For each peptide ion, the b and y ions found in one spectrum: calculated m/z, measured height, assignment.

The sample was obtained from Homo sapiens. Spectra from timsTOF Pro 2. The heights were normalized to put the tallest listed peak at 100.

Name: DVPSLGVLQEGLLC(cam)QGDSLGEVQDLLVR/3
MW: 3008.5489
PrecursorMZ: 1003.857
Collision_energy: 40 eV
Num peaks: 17
215.103 7 b(2)
387.271 85 y(3)
512.271 89 b(5)
668.361 93 b(7)
743.441 100 y(6)
781.445 44 b(8)
842.509 31 y(7)
844.917 49 y(15)++
958.001 56 y(17)++
971.552 37 y(8)
986.512 27 y(18)++
1028.573 52 y(9)
1038.547 63 b(10)
1051.033 60 y(19)++
1115.063 7 y(20)++
1208.652 47 b(12)
1528.797 24 y(14)

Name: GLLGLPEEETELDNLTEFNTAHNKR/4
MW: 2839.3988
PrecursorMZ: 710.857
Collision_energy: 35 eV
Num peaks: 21
313.180 49 y(5)++
341.218 56 b(4)
454.302 54 b(5)
551.355 38 b(6)
554.316 48 y(4)
609.305 64 y(10)++
665.847 59 y(11)++
680.398 41 b(7)
722.868 38 y(12)++
726.401 62 y(6)
780.382 100 y(13)++
836.924 62 y(14)++
840.443 33 y(7)
901.445 84 y(15)++
938.483 64 b(9)
987.512 24 y(8)
1081.011 53 y(18)++
1116.554 7 y(9)
1145.533 41 y(19)++
1194.059 49 y(20)++
1510.727 15 b(14)

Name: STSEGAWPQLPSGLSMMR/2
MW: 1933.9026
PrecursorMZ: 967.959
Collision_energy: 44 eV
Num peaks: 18
306.159 15 y(2)
405.162 14 b(4)
437.200 22 y(3)
462.183 23 b(5)
524.232 19 y(4)
533.220 59 b(6)
694.337 5 y(6)
719.299 80 b(7)
781.370 25 y(7)
816.352 34 b(8)
878.422 94 y(8)
944.411 15 b(9)
991.506 14 y(9)
1057.495 15 b(10)
1119.565 14 y(10)
1216.618 100 y(11)
1402.697 16 y(12)
1530.756 11 y(14)

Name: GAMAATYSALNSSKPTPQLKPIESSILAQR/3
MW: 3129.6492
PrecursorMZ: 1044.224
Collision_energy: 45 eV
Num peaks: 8
774.447 60 y(7)
790.462 83 y(14)++
824.361 39 b(9)
997.076 84 y(18)++
1097.613 100 y(20)++
1113.626 55 y(10)
1154.155 71 y(21)++
1314.721 69 y(24)++

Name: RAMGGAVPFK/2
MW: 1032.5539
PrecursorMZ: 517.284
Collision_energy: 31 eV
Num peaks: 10
294.181 61 y(2)
359.186 38 b(3)
391.234 59 y(3)
473.229 38 b(5)
490.302 47 y(4)
544.266 51 b(6)
643.334 100 b(7)
675.382 63 y(7)
740.387 27 b(8)
887.456 63 b(9)

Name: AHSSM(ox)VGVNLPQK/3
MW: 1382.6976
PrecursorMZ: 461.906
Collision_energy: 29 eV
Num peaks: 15
275.171 26 y(2)
296.135 37 b(3)
343.650 42 b(7)++
372.224 79 y(3)
383.167 30 b(4)
485.308 21 y(4)
530.203 49 b(5)
599.351 100 y(5)
629.271 30 b(6)
686.293 47 b(7)
698.420 66 y(6)
755.441 33 y(7)
785.361 35 b(8)
854.509 15 y(8)
899.404 20 b(9)

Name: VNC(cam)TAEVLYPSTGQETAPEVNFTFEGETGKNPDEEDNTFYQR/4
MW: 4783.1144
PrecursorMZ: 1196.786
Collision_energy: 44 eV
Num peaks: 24
374.149 54 b(3)
475.197 63 b(4)
546.234 62 b(5)
675.277 57 b(6)
707.299 82 y(11)++
764.321 26 y(12)++
774.345 72 b(7)
828.400 73 y(6)
856.879 78 y(14)++
887.429 84 b(8)
907.403 87 y(15)++
943.427 8 y(7)
1000.435 8 y(17)++
1050.492 100 b(9)
1147.545 66 b(10)
1201.512 40 y(9)
1319.570 50 y(22)++
1413.592 31 y(11)
1482.152 94 y(25)++
1517.671 54 y(26)++
1568.194 60 y(27)++
1632.716 8 y(28)++
1649.748 8 b(15)
1696.745 8 y(29)++

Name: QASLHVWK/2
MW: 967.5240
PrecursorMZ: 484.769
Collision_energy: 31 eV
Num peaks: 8
333.192 68 y(2)
432.261 36 y(3)
537.278 73 b(5)
569.319 27 y(4)
682.404 21 y(5)
769.436 100 y(6)
822.426 25 b(7)
840.473 49 y(7)